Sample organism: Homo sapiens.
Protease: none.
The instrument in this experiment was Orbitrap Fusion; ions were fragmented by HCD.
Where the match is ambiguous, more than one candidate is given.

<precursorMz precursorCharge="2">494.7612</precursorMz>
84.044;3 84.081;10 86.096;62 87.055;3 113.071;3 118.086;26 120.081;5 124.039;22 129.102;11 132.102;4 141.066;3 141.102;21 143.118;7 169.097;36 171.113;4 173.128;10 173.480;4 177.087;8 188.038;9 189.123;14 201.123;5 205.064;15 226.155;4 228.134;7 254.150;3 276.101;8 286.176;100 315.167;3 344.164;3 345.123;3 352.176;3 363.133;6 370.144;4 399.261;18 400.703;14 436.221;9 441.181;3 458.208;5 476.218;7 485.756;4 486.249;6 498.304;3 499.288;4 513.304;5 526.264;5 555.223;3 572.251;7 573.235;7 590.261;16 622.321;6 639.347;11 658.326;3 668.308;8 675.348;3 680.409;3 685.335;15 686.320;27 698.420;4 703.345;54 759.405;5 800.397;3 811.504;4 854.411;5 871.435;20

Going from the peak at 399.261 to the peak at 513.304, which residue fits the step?
The spacing comes out at 114.043. That corresponds to asparagine (N), residue mass 114.043.

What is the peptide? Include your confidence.
GM(+15.99)ASLNLPAV, near certain

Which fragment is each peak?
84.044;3 [unknown] 84.081;10 [unknown] 86.096;62 [immonium L/I] 87.055;3 [immonium N] 113.071;3 [unknown] 118.086;26 [y1] 120.081;5 [unknown] 124.039;22 [unknown] 129.102;11 [unknown] 132.102;4 [unknown] 141.066;3 [b2-CH4SO] 141.102;21 [internal PA-CO] 143.118;7 [unknown] 169.097;36 [internal PA] 171.113;4 [y2-H2O] 173.128;10 [internal SL-CO] 173.480;4 [unknown] 177.087;8 [unknown] 188.038;9 [unknown] 189.123;14 [y2] 201.123;5 [internal SL] 205.064;15 [b2] 226.155;4 [unknown] 228.134;7 [internal LN] 254.150;3 [unknown] 276.101;8 [b3] 286.176;100 [y3] 315.167;3 [internal SLN] 344.164;3 [unknown] 345.123;3 [b4-H2O] 352.176;3 [unknown] 363.133;6 [b4] 370.144;4 [unknown] 399.261;18 [y4] 400.703;14 [unknown] 436.221;9 [unknown] 441.181;3 [unknown] 458.208;5 [b5-H2O] 476.218;7 [b5] 485.756;4 [prec-H2O++] 486.249;6 [prec-NH3++] 498.304;3 [unknown] 499.288;4 [unknown] 513.304;5 [y5] 526.264;5 [b6-CH4SO] 555.223;3 [unknown] 572.251;7 [b6-H2O] 573.235;7 [b6-NH3] 590.261;16 [b6] 622.321;6 [unknown] 639.347;11 [b7-CH4SO] 658.326;3 [unknown] 668.308;8 [unknown] 675.348;3 [a7] 680.409;3 [unknown] 685.335;15 [b7-H2O] 686.320;27 [b7-NH3] 698.420;4 [unknown] 703.345;54 [b7] 759.405;5 [unknown] 800.397;3 [b8] 811.504;4 [unknown] 854.411;5 [b9-NH3] 871.435;20 [b9]

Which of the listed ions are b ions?
b2, b3, b4, b5, b6, b7, b8 and b9.

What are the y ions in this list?
y1, y2, y3, y4 and y5.

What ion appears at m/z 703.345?
What appears at m/z 703.345 is b7, namely the first 7 residues (GMASLNL), charge 1+.

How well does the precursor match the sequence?
+2.0 ppm, based on a calculated m/z of 494.7602.